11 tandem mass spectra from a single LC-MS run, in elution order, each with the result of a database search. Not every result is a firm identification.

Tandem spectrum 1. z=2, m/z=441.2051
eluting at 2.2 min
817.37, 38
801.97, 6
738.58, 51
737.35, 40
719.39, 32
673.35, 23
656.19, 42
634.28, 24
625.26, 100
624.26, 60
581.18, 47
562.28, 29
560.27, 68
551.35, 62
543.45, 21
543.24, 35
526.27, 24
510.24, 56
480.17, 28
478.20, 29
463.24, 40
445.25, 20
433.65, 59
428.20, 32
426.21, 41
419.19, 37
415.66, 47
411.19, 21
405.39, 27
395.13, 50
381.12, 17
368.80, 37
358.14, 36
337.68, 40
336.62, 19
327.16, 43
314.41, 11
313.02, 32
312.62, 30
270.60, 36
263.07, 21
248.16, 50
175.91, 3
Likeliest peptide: GSLDM[Oxidation]NTK (confidence 90%)
Mods: oxidation on M5
Chemical formula: C34H60N10O15S
Theoretical neutral mass: 880.3960 Da
Observed mass: 880.396 Da
Peaks accounted for:
ion	m/z
y2	248.16
y5	624.26
y6	737.35
y6-CH4SO	673.35

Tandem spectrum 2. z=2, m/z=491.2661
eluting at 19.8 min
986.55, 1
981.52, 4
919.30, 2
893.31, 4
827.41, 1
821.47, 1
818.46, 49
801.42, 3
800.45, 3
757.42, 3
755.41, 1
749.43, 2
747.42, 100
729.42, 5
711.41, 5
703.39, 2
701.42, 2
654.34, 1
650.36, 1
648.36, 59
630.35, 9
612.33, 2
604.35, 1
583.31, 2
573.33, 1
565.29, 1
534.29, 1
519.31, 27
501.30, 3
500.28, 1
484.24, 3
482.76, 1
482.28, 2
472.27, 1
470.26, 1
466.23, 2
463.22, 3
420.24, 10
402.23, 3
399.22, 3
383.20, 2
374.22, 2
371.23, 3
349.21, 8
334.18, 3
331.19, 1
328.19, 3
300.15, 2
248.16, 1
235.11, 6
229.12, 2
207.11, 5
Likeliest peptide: YAVEVATTK (confidence 99%)
Mods: none
Chemical formula: C44H72N10O15
Theoretical neutral mass: 980.5179 Da
Observed mass: 980.518 Da
Peaks accounted for:
ion	m/z
y2	248.16
y3	349.21
y4	420.24
y5	519.31
y6	648.36
y7	747.42
y7 2+	374.22
y8	818.46
b2	235.11
b3	334.18
b4	463.22
y3-H2O	331.19
y5-H2O	501.30
y6-H2O	630.35
y7-H2O	729.42
y8-H2O	800.45
a2	207.11
precursor-NH3 2+	482.76
precursor	981.52
internal-VE	229.12
internal-VEV	328.19
internal-AVEV	399.22

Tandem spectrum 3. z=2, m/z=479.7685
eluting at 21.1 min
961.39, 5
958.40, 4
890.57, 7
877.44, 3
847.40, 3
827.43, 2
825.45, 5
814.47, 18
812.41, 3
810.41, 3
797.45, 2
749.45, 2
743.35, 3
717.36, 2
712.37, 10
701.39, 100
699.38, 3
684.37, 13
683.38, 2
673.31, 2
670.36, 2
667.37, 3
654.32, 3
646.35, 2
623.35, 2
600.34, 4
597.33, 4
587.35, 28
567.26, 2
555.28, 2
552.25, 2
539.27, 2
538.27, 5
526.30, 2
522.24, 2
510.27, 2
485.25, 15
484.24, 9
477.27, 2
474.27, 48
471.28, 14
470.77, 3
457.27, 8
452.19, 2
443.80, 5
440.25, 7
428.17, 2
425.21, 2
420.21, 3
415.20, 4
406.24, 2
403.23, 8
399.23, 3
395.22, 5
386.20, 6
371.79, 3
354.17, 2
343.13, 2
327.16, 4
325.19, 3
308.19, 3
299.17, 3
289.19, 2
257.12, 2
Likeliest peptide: GSINLANAAK (confidence 99%)
Mods: none
Chemical formula: C40H71N13O14
Theoretical neutral mass: 957.5243 Da
Observed mass: 957.522 Da
Peaks accounted for:
ion	m/z
y3	289.19
y4	403.23
y5	474.27
y6	587.35
y7	701.39
y8	814.47
b7	670.36
y4-NH3	386.20
y7-NH3	684.37
y8-NH3	797.45
y8-NH3 2+	399.23
b4-H2O	354.17
precursor-H2O 2+	470.77
internal-ANA	257.12
internal-NLA	299.17

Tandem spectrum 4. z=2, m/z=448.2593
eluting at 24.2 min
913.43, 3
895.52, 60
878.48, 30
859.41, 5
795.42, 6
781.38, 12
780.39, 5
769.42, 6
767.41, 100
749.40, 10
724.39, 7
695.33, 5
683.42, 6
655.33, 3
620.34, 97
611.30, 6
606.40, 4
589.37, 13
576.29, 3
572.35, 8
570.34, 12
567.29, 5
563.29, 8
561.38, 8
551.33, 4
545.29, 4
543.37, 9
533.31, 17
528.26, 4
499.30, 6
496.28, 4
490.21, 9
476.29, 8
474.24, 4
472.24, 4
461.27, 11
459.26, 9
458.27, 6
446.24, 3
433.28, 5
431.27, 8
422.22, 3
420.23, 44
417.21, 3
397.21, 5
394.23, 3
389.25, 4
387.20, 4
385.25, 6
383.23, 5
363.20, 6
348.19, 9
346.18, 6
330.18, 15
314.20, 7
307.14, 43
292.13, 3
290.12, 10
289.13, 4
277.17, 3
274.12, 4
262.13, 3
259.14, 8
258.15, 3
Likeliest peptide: KFSILC[Carbamidomethyl]K (confidence 99%)
Mods: carbamidomethylation on C6
Chemical formula: C41H70N10O10S
Theoretical neutral mass: 894.4997 Da
Observed mass: 894.504 Da
Peaks accounted for:
ion	m/z
y2	307.14
y3	420.23
y4	533.31
y5	620.34
y6	767.41
b3	363.20
b4	476.29
b5	589.37
b6	749.40
y2-H2O	289.13
y2-NH3	290.12
b2-NH3	259.14
b3-NH3	346.18
b4-H2O	458.27
b4-NH3	459.26
b5-NH3	572.35
a5	561.38
internal-LC[Carbamidomethyl]	274.12
internal-FSI-H2O	330.18
internal-FSI	348.19
internal-FSIL	461.27
internal-SILC[Carbamidomethyl]	474.24
Likely also present: VAIDVYSK, 2+, precursor 447.75. Ions: y4 496.28, y5 611.30, y6 724.39, y7 795.42

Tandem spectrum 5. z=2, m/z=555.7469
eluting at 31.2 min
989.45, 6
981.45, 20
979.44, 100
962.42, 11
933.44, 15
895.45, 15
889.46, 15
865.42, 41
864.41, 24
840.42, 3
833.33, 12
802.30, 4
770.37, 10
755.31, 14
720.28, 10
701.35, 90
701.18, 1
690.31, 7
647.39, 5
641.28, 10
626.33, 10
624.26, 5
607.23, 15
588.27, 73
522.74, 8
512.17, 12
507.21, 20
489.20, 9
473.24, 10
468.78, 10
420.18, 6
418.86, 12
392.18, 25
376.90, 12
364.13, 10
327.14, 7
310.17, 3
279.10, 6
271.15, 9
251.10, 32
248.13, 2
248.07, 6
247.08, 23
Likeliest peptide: MDYIDYYK (confidence 99%)
Mods: none
Chemical formula: C52H71N9O16S
Theoretical neutral mass: 1109.4739 Da
Observed mass: 1109.479 Da
Peaks accounted for:
ion	m/z
y3	473.24
y4	588.27
y5	701.35
y6	864.41
y7	979.44
b2	247.08
y7-NH3	962.42
internal-DYI	392.18

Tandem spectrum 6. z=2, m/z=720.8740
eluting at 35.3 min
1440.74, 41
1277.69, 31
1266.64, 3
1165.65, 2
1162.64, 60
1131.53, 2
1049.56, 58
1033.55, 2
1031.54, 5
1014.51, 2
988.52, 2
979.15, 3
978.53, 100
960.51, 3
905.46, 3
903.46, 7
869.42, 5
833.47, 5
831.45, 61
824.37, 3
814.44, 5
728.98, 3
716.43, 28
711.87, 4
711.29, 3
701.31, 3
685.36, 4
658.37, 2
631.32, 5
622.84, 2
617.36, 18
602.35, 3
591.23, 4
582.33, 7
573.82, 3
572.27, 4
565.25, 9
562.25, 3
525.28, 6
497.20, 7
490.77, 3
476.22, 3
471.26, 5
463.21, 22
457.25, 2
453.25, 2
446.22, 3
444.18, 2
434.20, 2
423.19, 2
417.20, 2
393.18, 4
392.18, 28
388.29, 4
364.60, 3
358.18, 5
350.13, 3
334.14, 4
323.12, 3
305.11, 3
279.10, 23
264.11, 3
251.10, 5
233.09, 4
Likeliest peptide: YDLAFDVNDKIK (confidence 99%)
Mods: none
Chemical formula: C66H101N15O21
Theoretical neutral mass: 1439.7296 Da
Observed mass: 1439.733 Da
Peaks accounted for:
ion	m/z
y3	388.29
y5	617.36
y6	716.43
y7	831.45
y8	978.53
y9	1049.56
y9 2+	525.28
y10	1162.64
y11	1277.69
b2	279.10
b3	392.18
b4	463.21
b7	824.37
y7-NH3	814.44
y8-H2O	960.51
y9-H2O	1031.54
a2	251.10
precursor-H2O 2+	711.87
precursor	1440.74
internal-AFD	334.14
internal-DVND	444.18
internal-NDKI	471.26

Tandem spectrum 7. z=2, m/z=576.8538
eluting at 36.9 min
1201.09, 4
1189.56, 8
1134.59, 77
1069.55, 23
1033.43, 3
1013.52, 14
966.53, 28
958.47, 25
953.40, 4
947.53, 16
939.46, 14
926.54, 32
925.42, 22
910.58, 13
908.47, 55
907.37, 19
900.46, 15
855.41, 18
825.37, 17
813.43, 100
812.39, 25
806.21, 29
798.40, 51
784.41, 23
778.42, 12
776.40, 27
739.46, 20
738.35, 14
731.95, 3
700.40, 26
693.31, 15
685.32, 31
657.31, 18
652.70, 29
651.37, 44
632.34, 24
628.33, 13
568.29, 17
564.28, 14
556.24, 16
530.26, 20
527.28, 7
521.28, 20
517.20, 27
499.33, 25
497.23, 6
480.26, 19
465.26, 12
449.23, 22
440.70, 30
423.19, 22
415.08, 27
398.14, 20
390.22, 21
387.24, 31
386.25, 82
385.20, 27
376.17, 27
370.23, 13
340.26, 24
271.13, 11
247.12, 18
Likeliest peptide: LLINEAIPAAK (confidence 90%)
Mods: none
Chemical formula: C53H93N13O15
Theoretical neutral mass: 1151.6914 Da
Observed mass: 1151.693 Da
Peaks accounted for:
ion	m/z
y4	386.25
y5	499.33
y8	813.43
y9	926.54
b3	340.26

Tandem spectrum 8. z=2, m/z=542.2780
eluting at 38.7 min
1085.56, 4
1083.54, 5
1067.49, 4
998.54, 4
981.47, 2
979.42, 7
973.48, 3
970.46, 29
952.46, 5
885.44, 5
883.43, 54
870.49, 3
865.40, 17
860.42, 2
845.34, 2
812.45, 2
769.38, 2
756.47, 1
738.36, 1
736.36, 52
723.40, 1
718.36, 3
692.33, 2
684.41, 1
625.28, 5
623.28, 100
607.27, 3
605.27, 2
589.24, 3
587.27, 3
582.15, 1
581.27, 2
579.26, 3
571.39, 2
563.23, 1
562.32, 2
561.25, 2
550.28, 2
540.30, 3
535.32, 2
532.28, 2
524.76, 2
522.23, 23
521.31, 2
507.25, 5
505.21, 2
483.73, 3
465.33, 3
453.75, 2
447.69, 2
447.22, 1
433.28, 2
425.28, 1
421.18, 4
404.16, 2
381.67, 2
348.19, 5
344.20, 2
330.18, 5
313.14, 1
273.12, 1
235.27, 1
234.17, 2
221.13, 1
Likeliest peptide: LSFLTTMDR (confidence 99%)
Mods: none
Chemical formula: C47H78N12O15S
Theoretical neutral mass: 1082.5430 Da
Observed mass: 1082.541 Da
Peaks accounted for:
ion	m/z
y3	421.18
y4	522.23
y5	623.28
y6	736.36
y7	883.43
y8	970.46
b3	348.19
b5	562.32
y3-NH3	404.16
y4-NH3	505.21
y5-H2O	605.27
y6-H2O	718.36
b3-H2O	330.18
precursor	1083.54

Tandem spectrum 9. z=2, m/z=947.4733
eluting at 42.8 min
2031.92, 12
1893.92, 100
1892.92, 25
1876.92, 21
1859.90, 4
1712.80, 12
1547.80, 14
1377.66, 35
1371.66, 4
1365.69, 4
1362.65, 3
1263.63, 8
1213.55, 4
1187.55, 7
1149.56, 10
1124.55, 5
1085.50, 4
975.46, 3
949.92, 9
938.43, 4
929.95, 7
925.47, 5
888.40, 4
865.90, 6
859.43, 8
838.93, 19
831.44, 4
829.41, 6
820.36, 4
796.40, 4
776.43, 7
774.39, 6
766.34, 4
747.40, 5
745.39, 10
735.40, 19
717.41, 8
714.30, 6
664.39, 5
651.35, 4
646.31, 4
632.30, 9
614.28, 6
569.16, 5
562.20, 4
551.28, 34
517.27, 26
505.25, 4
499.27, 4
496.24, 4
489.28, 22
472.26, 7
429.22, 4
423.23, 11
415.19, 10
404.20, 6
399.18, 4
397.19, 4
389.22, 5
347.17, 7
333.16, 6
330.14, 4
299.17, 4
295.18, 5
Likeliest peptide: AFQGIDLNDGQAIQEFK (confidence 99%)
Mods: none
Chemical formula: C84H128N22O28
Theoretical neutral mass: 1892.9268 Da
Observed mass: 1892.932 Da
Peaks accounted for:
ion	m/z
y3	423.23
y4	551.28
y6	735.40
y10	1149.56
y12	1377.66
y14	1547.80
y14 2+	774.39
b3	347.17
b4	404.20
b6	632.30
b7	745.39
b8	859.43
y15-H2O 2+	829.41
b3-NH3	330.14
b5-H2O	499.27
b6-H2O	614.28
b12-NH3	1213.55
a8	831.44
internal-QGI	299.17
internal-FQG	333.16

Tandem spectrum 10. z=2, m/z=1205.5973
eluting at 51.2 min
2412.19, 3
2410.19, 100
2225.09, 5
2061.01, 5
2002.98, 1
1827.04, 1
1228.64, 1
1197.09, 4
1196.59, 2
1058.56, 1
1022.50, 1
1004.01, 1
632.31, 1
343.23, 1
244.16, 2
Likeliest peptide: SVYGPQGTNMFGLSGWNGTIVPK (confidence 60%); alternatively none of these (confidence 40%)
Observed mass: 2409.180 Da
Peaks accounted for:
ion	m/z
y2	244.16
y3	343.23
y10	1058.56
y20	2061.01
b6	632.31
y20-NH3 2+	1022.50
precursor-H2O 2+	1196.59
precursor-NH3 2+	1197.09
precursor	2410.19

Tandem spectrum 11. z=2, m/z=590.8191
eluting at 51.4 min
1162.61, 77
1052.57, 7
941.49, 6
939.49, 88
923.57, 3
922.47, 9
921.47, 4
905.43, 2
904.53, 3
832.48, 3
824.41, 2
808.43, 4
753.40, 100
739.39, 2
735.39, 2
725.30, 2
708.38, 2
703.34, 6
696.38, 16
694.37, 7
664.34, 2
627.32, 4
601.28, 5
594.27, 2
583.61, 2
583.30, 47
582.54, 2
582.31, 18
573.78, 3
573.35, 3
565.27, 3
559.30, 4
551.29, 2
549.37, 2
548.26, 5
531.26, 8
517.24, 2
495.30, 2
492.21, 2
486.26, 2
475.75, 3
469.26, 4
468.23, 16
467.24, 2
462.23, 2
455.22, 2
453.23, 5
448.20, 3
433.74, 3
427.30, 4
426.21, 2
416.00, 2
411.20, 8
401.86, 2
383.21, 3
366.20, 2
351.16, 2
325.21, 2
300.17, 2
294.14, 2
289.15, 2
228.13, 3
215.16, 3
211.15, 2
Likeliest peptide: QIWGINFFR (confidence 99%)
Mods: none
Chemical formula: C58H81N15O12
Theoretical neutral mass: 1179.6189 Da
Observed mass: 1179.624 Da
Peaks accounted for:
ion	m/z
y3	469.26
y4	583.30
y5	696.38
y6	753.40
y7	939.49
y8	1052.57
y7-NH3	922.47
b3-NH3	411.20
b4-H2O	467.24
b4-NH3	468.23
b6-H2O	694.37
precursor-NH3 2+	582.31

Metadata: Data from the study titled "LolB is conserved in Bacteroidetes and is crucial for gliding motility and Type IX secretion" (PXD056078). The biological source of the sample is Flavobacterium johnsoniae. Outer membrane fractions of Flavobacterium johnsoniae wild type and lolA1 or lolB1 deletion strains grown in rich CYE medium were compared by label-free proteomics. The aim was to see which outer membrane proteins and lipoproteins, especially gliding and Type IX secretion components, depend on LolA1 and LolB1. Digestion protease: trypsin. Analysis was carried out on timsTOF Pro.